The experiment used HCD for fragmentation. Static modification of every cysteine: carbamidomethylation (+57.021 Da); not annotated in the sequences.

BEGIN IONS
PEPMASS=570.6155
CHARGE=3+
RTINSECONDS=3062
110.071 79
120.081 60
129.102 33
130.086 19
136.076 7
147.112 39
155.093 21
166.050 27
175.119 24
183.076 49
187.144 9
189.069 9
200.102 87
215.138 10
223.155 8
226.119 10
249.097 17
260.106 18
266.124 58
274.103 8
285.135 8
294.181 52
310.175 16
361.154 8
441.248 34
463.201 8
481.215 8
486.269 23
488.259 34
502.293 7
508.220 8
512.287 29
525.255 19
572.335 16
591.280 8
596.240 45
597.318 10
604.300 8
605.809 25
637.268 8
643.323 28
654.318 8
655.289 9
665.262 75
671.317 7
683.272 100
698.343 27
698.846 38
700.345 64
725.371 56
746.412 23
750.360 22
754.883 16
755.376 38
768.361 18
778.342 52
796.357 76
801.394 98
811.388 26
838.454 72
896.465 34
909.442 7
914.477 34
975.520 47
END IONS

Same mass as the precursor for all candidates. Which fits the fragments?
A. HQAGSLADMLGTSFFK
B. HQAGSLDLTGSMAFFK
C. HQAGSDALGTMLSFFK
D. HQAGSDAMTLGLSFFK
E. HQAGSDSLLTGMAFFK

E
The number of matched b and y ions is 5 for A, 7 for B, 6 for C, 6 for D and 14 for E.

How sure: firm, 99%
Assignments: 110.071 = H immonium, 120.081 = F immonium, 129.102 = y1-H2O, 130.086 = y1-NH3, 147.112 = y1, 187.144 = int(LT-CO), 189.069 = int(GM), 200.102 = int(QA), 215.138 = int(LT), 249.097 = b2-NH3, 260.106 = int(GMA), 266.124 = b2, 294.181 = y2, 361.154 = int(TGMA), 441.248 = y3, 463.201 = b5-H2O, 481.215 = b5, 512.287 = y4, 525.255 = b11-H2O 2+, 596.240 = b6, 643.323 = y5, 665.262 = b7-H2O, 683.272 = b7, 700.345 = y6, 768.361 = a8, 778.342 = b8-H2O, 796.357 = b8, 801.394 = y7, 896.465 = y8-H2O, 909.442 = b9, 914.477 = y8